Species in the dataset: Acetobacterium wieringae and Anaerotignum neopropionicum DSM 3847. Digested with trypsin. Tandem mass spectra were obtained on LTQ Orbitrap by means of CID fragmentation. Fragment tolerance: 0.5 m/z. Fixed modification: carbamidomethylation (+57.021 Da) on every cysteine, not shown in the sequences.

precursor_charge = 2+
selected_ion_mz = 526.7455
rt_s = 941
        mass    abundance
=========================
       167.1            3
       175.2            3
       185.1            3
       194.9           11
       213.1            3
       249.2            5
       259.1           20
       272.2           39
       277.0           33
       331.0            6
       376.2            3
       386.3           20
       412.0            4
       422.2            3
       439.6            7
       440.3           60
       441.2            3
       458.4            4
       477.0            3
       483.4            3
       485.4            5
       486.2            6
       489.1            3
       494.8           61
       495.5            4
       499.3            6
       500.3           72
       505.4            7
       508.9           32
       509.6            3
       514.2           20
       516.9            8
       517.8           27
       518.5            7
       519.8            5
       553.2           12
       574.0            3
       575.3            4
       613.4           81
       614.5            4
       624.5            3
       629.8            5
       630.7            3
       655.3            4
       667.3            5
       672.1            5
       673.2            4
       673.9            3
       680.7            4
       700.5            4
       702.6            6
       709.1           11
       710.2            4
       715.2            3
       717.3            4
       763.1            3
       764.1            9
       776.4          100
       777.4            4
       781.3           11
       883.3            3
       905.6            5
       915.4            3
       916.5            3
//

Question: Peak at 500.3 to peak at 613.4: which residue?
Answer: The gap amounts to 113.1; the matching residue is leucine or isoleucine (L/I) at residue mass 113.1.

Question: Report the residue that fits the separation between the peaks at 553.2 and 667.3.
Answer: Gap: 114.1 | Match: asparagine (N) | Residue mass: 114.0

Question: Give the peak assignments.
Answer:
y1 +R	175.2
y2 +P	272.2
y3 +N	386.3
y4 +N	500.3
y5 +I	613.4
y6 +Y	776.4
y7 +E	905.6
b2 +M(ox)E	277.0
b3 +Y	440.3
b4 +I	553.2
b5 +N	667.3
b6 +N	781.3
b2-H2O	259.1
b3-H2O	422.2
b6-NH3	764.1
a2	249.2
precursor-H2O²⁺	517.8
b3+i	441.2
y5+i	614.5
y6+i	777.4

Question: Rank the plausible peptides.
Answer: M(ox)EYINNPR
Confidence: confident, 99%
Could also be: none close

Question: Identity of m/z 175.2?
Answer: The ion y1 accounts for m/z 175.2: the last residue (R), charge 1+.

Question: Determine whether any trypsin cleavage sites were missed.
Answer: None.